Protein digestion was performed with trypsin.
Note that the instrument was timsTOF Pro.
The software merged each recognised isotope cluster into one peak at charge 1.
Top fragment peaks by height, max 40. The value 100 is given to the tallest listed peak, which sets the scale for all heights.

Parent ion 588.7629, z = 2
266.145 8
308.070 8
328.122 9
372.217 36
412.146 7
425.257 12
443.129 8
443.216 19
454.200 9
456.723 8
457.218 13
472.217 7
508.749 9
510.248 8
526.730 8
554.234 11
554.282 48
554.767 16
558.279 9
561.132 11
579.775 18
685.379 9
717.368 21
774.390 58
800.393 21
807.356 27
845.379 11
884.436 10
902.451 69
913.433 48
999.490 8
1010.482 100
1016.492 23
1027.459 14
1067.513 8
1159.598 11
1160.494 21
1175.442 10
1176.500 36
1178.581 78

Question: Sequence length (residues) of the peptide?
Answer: 9 residues.

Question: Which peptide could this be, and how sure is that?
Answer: {"C[Carbamidomethyl]NQGYELHR": 0.99}

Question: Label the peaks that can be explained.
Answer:
m/z 902.451: y7
m/z 774.390: y6
m/z 1016.492: y8
m/z 717.368: y5
m/z 443.216: y7-NH3 2+
m/z 884.436: y7-H2O
m/z 508.749: y8 2+

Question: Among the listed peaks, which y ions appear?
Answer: y5, y6, y7 and y8.

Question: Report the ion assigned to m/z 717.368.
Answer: The peak at m/z 717.368 is the ion y5, which here means the last 5 residues (YELHR), charge 1+.

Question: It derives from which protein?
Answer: EGF-containing fibulin-like extracellular matrix protein 2 (Efemp2, Q9WVJ9), residues 228 to 236.

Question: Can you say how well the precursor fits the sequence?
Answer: m/z calculated: 588.7644. Resulting error: -2.5 ppm.